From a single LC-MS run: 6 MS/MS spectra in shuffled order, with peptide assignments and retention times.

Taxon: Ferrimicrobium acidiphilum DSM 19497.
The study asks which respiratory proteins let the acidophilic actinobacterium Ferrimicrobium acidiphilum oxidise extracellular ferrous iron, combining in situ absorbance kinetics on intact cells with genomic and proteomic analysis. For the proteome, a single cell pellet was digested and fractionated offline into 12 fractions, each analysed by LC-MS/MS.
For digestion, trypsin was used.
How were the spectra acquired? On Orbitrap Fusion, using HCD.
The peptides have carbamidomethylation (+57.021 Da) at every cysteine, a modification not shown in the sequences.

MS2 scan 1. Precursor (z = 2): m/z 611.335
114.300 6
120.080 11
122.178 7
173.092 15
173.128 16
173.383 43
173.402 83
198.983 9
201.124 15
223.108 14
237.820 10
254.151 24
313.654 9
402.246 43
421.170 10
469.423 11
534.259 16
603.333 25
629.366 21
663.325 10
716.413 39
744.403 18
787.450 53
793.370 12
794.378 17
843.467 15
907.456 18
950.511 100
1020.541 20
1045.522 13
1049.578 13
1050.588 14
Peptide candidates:
1. ATVYALEWLR: 99%
Ion assignments: 173.092 -> b2 | 254.151 -> b3-H2O | 603.333 -> y4 | 716.413 -> y5 | 787.450 -> y6 | 950.511 -> y7 | 1049.578 -> y8 | 1050.588 -> y8 iso1
Retention time: 44.7 min

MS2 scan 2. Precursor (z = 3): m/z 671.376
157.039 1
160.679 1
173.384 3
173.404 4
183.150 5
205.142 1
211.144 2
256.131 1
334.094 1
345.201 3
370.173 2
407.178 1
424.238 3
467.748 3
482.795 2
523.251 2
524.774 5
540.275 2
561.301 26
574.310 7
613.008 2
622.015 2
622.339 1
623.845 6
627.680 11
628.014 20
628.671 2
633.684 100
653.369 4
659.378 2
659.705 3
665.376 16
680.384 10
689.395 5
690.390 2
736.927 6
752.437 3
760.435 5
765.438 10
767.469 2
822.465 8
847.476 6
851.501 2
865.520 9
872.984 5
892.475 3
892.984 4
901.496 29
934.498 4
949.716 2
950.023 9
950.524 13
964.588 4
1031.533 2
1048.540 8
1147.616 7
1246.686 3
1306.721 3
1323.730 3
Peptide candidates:
1. LPGTNGLLVVNSSAKPSTTR: 99%
Ion assignments: 183.150 -> a2 | 211.144 -> b2 | 256.131 -> internal PGT | 345.201 -> y6++ | 370.173 -> internal PGTN | 424.238 -> y8++ | 467.748 -> y9++ | 523.251 -> b6-NH3 | 524.774 -> y10++ | 540.275 -> b6 | 561.301 -> y5 | 574.310 -> y11++ | 623.845 -> y12++ | 633.684 -> y19+++ | 653.369 -> b7 | 665.376 -> precursor-H2O+++ | 680.384 -> y13++ | 689.395 -> y6 | 736.927 -> y14++ | 760.435 -> y7 | 765.438 -> y15++ | 822.465 -> y16++ | 847.476 -> y8 | 865.520 -> b9 | 872.984 -> y17++ | 892.984 -> y18-NH3++ | 901.496 -> y18++ | 934.498 -> y9 | 950.023 -> y19++ | 950.524 -> y19++ iso1 | 964.588 -> b10 | 1048.540 -> y10 | 1147.616 -> y11 | 1246.686 -> y12 | 1306.721 -> b14-NH3 | 1323.730 -> b14
Retention time: 32.8 min

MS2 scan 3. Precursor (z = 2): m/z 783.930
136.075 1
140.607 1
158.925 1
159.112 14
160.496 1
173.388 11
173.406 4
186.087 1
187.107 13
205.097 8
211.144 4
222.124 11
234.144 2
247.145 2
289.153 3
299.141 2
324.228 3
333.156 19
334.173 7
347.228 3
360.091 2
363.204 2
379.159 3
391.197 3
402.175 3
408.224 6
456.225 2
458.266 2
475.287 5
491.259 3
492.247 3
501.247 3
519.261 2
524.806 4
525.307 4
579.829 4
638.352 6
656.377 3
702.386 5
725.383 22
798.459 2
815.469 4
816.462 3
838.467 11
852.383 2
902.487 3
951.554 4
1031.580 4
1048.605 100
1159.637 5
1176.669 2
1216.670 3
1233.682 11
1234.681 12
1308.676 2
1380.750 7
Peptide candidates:
1. SVFGQPLISYQLSK: 99%
Ion assignments: 136.075 -> imm. Y | 159.112 -> a2 | 186.087 -> internal GQ | 187.107 -> b2 | 205.097 -> internal FG | 211.144 -> internal PL | 234.144 -> y2 | 247.145 -> internal VF | 324.228 -> internal PLI | 333.156 -> internal FGQ | 334.173 -> b3 | 347.228 -> y3 | 363.204 -> a4 | 379.159 -> internal SYQ | 391.197 -> b4 | 475.287 -> y4 | 491.259 -> a5 | 492.247 -> internal ISYQ | 501.247 -> b5-H2O | 519.261 -> b5 | 524.806 -> y9++ | 525.307 -> y9++ iso1 | 579.829 -> y10-H2O++ | 638.352 -> y5 | 702.386 -> internal PLISYQ | 725.383 -> y6 | 838.467 -> y7 | 951.554 -> y8 | 1031.580 -> y9-NH3 | 1048.605 -> y9 | 1159.637 -> y10-NH3 | 1176.669 -> y10 | 1233.682 -> y11 | 1234.681 -> y11 iso1 | 1380.750 -> y12
Retention time: 41.4 min

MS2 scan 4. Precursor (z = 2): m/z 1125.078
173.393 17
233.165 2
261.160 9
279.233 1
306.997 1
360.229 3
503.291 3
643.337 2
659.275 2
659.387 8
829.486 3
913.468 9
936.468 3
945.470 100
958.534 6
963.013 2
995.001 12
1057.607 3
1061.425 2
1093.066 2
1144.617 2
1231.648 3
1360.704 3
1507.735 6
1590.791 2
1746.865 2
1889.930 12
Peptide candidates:
1. FLVPGEVM[+15.9949]ESSVEGIGVLTNR: 99%
Ion assignments: 233.165 -> a2 | 261.160 -> b2 | 360.229 -> b3 | 503.291 -> y4 | 643.337 -> b6 | 659.275 -> internal PGEVM[+15.9949]E | 659.387 -> y6 | 829.486 -> y8 | 913.468 -> y18-CH4SO++ | 936.468 -> y18-H2O++ | 945.470 -> y18++ | 958.534 -> y9 | 995.001 -> y19++ | 1057.607 -> y10 | 1144.617 -> y11 | 1231.648 -> y12 | 1360.704 -> y13 | 1507.735 -> y14 | 1590.791 -> b15 | 1746.865 -> b17 | 1889.930 -> y18
Retention time: 43.6 min

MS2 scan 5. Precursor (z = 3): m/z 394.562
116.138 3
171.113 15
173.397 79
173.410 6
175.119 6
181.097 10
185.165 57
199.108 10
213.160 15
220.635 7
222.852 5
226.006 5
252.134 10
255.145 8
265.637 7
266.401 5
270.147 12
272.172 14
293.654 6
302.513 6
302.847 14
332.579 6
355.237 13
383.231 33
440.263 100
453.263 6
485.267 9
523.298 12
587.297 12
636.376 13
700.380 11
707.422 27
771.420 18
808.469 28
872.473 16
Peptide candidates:
1. VIPTALM[+15.9949]PAPR: 99%
Ion assignments: 171.113 -> internal PT-CO | 175.119 -> y1 | 181.097 -> internal PT-H2O | 185.165 -> a2 | 199.108 -> internal PT | 213.160 -> b2 | 220.635 -> y4++ | 252.134 -> internal PTA-H2O | 255.145 -> y2-NH3 | 270.147 -> internal PTA | 272.172 -> y2 | 383.231 -> internal IPTA | 440.263 -> y4 | 453.263 -> y9-CH4SO++ | 485.267 -> y9++ | 523.298 -> y5-CH4SO | 587.297 -> y5 | 700.380 -> y6 | 707.422 -> y7-CH4SO | 771.420 -> y7 | 808.469 -> y8-CH4SO | 872.473 -> y8
Retention time: 30.7 min

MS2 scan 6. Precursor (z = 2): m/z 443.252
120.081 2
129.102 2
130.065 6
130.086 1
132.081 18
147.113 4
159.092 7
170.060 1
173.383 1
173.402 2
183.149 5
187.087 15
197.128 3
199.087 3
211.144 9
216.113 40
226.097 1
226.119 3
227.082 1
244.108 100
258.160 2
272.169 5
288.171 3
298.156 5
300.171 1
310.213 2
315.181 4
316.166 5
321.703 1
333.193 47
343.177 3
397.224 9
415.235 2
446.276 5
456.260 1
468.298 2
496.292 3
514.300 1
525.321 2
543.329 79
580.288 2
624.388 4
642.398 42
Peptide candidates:
1. GWVPIWK: 99%
Ion assignments: 129.102 -> y1-H2O | 130.086 -> y1-NH3 | 147.113 -> y1 | 159.092 -> imm. W | 183.149 -> internal PI-CO | 197.128 -> internal VP | 211.144 -> internal PI | 216.113 -> a2 | 226.097 -> b2-H2O | 244.108 -> b2 | 272.169 -> y4++ | 300.171 -> internal IW | 310.213 -> internal VPI | 315.181 -> a3 | 316.166 -> y2-NH3 | 321.703 -> y5++ | 333.193 -> y2 | 343.177 -> b3 | 397.224 -> internal PIW | 446.276 -> y3 | 496.292 -> internal WVPI | 525.321 -> y4-H2O | 543.329 -> y4 | 642.398 -> y5
Retention time: 41.3 min